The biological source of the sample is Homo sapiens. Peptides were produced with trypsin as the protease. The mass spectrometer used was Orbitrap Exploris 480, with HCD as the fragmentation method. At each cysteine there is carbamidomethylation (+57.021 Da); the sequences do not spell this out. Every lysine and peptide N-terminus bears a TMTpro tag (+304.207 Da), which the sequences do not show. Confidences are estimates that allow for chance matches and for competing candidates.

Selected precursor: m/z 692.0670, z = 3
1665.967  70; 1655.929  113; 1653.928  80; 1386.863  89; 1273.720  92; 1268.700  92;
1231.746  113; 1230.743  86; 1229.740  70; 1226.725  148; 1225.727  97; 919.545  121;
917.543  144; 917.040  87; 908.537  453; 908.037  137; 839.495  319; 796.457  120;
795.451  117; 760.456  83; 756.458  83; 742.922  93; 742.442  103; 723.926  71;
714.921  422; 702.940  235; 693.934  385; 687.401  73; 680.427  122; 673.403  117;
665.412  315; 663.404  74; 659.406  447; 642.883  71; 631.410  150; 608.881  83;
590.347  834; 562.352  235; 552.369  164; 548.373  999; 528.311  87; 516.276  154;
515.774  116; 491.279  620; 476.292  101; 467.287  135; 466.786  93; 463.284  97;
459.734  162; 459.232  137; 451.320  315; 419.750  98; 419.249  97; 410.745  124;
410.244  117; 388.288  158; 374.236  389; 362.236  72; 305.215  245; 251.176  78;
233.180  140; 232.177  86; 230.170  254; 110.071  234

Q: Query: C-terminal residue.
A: K, lysine.

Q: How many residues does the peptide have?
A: A total of 10 residues.

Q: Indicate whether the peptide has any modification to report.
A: The answer is yes: phosphorylation on T8.

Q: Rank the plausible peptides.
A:
- GEVPPKET(+79.97)PK - firm, 99%

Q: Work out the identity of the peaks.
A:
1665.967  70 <?>; 1655.929  113 <?>; 1653.928  80 <?>; 1386.863  89 <y_7-H3PO4>; 1273.720  92 <?>; 1268.700  92 <?>;
1231.746  113 <?>; 1230.743  86 <?>; 1229.740  70 <?>; 1226.725  148 <?>; 1225.727  97 <?>; 919.545  121 <?>;
917.543  144 <?>; 917.040  87 <?>; 908.537  453 <?>; 908.037  137 <?>; 839.495  319 <?>; 796.457  120 <?>;
795.451  117 <?>; 760.456  83 <y_4-H3PO4>; 756.458  83 <int. PPKE>; 742.922  93 <y_7 2+>; 742.442  103 <?>; 723.926  71 <?>;
714.921  422 <b_8-H3PO4 2+>; 702.940  235 <?>; 693.934  385 <y_7-H3PO4 2+>; 687.401  73 <b_4>; 680.427  122 <?>; 673.403  117 <b_7 2+>;
665.412  315 <?>; 663.404  74 <?>; 659.406  447 <p-H3PO4 3+>; 642.883  71 <?>; 631.410  150 <y_3-H3PO4>; 608.881  83 <b_6 2+>;
590.347  834 <b_3>; 562.352  235 <a_3>; 552.369  164 <?>; 548.373  999 <y_2>; 528.311  87 <?>; 516.276  154 <?>;
515.774  116 <?>; 491.279  620 <b_2>; 476.292  101 <?>; 467.287  135 <?>; 466.786  93 <?>; 463.284  97 <a_2>;
459.734  162 <?>; 459.232  137 <?>; 451.320  315 <y_1>; 419.750  98 <?>; 419.249  97 <?>; 410.745  124 <?>;
410.244  117 <?>; 388.288  158 <?>; 374.236  389 <?>; 362.236  72 <b_1>; 305.215  245 <tag ion>; 251.176  78 <?>;
233.180  140 <?>; 232.177  86 <?>; 230.170  254 <?>; 110.071  234 <?>